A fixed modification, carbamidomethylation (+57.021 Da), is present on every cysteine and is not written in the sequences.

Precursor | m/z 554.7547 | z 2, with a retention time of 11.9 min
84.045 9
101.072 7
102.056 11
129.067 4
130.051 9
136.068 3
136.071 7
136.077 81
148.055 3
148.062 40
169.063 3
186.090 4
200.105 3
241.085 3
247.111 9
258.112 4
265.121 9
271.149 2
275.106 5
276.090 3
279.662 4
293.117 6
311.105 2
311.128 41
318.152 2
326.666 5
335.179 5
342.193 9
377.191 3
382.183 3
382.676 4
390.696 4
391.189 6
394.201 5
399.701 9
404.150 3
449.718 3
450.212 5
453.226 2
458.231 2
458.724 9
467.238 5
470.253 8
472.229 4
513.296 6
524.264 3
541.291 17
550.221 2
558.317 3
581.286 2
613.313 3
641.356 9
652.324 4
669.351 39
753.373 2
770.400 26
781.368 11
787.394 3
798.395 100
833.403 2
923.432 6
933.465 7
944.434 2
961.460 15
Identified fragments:
84.045: imm. E-18
101.072: imm. Q
102.056: imm. E
130.051: y1-18
136.077: imm. Y
148.062: y1
169.063: b2-17
186.090: b2
200.105: int(QA)
258.112: int(QE)
271.149: b5^2
293.117: y2-18
311.128: y2
326.666: b6-17^2
335.179: b6^2
342.193: b3
390.696: b7-18^2
391.189: b7-17^2
399.701: b7^2
453.226: b4-17
470.253: b4
472.229: b8-18^2
513.296: a5
524.264: b5-17
541.291: b5
550.221: y4-18
641.356: a6
652.324: b6-17
669.351: b6
770.400: a7
781.368: b7-17
798.395: b7
923.432: y7
933.465: a8
944.434: b8-17
961.460: b8
Assignment: GQRQAQEYE, 0.99
Modifications: none; Formula: C45H69N15O18; Backbone bonds with an ion: 7 of 8; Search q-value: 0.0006; Protein's organism: Homo sapiens; Neutral mass: 1107.495 Da

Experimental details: Sample from Homo sapiens. Sample conditions: material: cell lysate affinity pull-down; extract: anti-HA pull-down. Digestion enzyme: Glu-C. Setup: Orbitrap Fusion Lumos, HCD.